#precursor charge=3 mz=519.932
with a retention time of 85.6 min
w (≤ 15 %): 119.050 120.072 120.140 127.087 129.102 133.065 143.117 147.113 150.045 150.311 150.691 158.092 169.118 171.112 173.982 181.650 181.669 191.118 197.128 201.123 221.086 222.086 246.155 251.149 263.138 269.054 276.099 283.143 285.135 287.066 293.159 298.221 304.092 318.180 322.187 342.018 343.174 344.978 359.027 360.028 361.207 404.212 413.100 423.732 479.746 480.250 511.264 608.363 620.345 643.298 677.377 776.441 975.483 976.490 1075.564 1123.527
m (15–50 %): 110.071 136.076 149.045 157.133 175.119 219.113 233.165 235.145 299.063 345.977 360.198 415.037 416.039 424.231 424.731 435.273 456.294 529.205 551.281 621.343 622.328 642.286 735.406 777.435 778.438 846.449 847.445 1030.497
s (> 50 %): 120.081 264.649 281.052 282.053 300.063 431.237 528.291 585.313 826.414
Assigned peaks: y1 +R = 175.119, y2 +A = 246.155, y3 +N = 360.198, y4 +A = 431.237, y5 +P = 528.291, y5^2 = 264.649, y6 +G = 585.313, y6^2 = 293.159, y10 = 1123.527, b4 = 435.273, b7 +FED = 826.414, b9 +FG = 1030.497, y1-NH3 = 158.092, y3-NH3 = 343.174, y5-NH3 = 511.264, a2 = 157.133, int PAN = 283.143, int HFED = 529.205, immonium H = 110.071, immonium F = 120.081
Best match: AILHFEDFGPANAR, 0.99
Mods: none; Formula: C71H104N20O20; From protein: Putative malate oxidoreductase [NAD] (mez, P9WK25); Organism: Mycobacterium tuberculosis; Neutral mass: 1556.774 Da

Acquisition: The analysed material came from Mycobacterium tuberculosis H37Rv. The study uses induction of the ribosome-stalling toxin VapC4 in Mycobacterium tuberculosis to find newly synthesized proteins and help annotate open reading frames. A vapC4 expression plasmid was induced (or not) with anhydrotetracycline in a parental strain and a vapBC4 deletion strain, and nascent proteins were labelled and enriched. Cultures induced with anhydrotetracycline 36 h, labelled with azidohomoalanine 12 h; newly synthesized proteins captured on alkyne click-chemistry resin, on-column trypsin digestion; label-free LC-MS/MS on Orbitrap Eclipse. Peptides were generated by digestion with trypsin. The data come from Orbitrap Eclipse.